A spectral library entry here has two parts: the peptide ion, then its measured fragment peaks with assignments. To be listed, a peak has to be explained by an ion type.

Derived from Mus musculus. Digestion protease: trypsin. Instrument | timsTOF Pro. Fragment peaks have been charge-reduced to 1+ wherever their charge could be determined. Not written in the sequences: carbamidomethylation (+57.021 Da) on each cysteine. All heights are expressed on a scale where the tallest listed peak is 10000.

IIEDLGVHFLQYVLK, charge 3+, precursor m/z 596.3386
199.177,194 a2
227.177,293 b2
243.133,221 int(IE)
260.195,360 y2
522.324,182 y4
763.473,837 y6
910.537,973 y7
1047.595,2375 y8
1203.684,2278 y10
1316.770,2771 y11
1431.790,2017 y12
1542.828,1743 y13-H2O
1560.837,10000 y13
1655.912,448 y14-H2O
How sure: 99%

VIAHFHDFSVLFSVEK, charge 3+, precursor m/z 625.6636
285.133,429 int(HF)
356.171,856 int(AHF)
447.259,432 int(FSVL)
462.256,1423 y4
484.242,611 b8 2+
537.219,541 int(HFHD)
609.323,5444 y5
705.383,566 b6
722.406,5630 y6
820.408,2568 b7
821.476,2683 y7
908.503,1270 y8
939.483,1349 a8
967.477,970 b8
1026.515,693 a9
1036.501,3110 b9-H2O
1054.509,3337 b9
1055.574,681 y9
1135.563,1963 b10-H2O
1153.581,1488 b10
1307.658,691 y11
1413.730,966 b12
1591.786,2546 y13
1662.825,10000 y14
1775.907,2920 y15
1874.979,8755 prec
How sure: 99%

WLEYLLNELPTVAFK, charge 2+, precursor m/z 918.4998
272.174,1293 a2
294.180,658 y2
300.171,1786 b2
357.173,471 int(LNE)
365.216,1055 y3
369.211,578 int(PTVA)
406.195,1249 int(LEY)
429.212,3347 b3
470.260,603 int(LLNE)
519.280,1377 int(LEYL)
564.281,1020 a4
592.276,2986 b4
662.386,8584 y6
677.365,2009 a5
687.350,402 b5-H2O
705.359,3647 b5
768.918,923 y13 2+
775.469,3965 y7
818.442,2319 b6
904.512,3857 y8
915.455,487 b7-NH3
1018.555,5044 y9
1061.523,567 b8
1131.638,5225 y10
1157.591,361 b9-NH3
1174.615,760 b9
1244.720,1379 y11
1407.785,530 y12
1518.813,389 y13-H2O
1835.985,10000 prec
How sure: 99%